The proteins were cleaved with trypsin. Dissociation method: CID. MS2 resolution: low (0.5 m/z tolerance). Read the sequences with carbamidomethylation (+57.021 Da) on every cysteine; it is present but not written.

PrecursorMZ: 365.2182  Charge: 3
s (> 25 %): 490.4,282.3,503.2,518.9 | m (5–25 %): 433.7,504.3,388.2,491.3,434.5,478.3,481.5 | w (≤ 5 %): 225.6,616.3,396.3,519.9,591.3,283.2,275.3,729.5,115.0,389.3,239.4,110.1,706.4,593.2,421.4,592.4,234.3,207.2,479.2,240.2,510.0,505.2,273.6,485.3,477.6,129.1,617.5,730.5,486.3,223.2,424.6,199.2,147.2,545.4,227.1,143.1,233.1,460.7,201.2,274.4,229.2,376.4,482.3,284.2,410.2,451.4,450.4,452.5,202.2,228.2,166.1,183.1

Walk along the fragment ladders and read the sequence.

A neutral mass of 1092.633 Da follows from the precursor at m/z 365.2182 with charge 3+.

y series from the C-terminal end, starting value H2O + H+ (19.018):
y2 275.3: +256.3 = a mass that would fit K/Q + K/Q
y3 388.2: +112.9 = L/I
y4 503.2: +115.0 = D
y5 616.3: +113.1 = L/I
y6 729.5: +113.2 = L/I
The whole peptide (MH+) lies 364.1 above the last y ion, matching a stretch of undetermined residues

The b series goes from the N-terminus, and its starting value is a proton (1.007):
b? 115.0: +114.0 = a mass that would fit N, or G + G
b? 478.3: +363.3 = a stretch of undetermined residues
b? 591.3: +113.0 = L/I
b? 706.4: +115.1 = D
Final b -> MH+ less water: 369.2 = a stretch of undetermined residues

Joining the ladders at b 115.0 and y 729.5: 250.1 = a gap, perhaps H + L/I, or S + Y

These steps get as far as <gap 114.0><gap 250.1>LLDL<gap 256.3>, leaving the gaps open. L stands for leucine or isoleucine, which have the same mass.

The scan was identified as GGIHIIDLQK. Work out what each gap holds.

114.0 = GG (calculated 114.043)
250.1 = IH (calculated 250.143)
256.3 = QK (calculated 256.154)
Peptide mass: 1092.629 Da (calculated).

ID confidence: 0.99
Interpreted peaks: 110.1 (imm H) | 115.0 (b2) | 275.3 (y2) | 388.2 (y3) | 389.3 (y3 iso1) | 433.7 (y7++) | 478.3 (b5) | 479.2 (b5 iso1) | 490.4 (y8++) | 503.2 (y4) | 504.3 (y4 iso1) | 518.9 (y9++) | 591.3 (b6) | 616.3 (y5) | 617.5 (y5 iso1) | 706.4 (b7) | 729.5 (y6) | 730.5 (y6 iso1)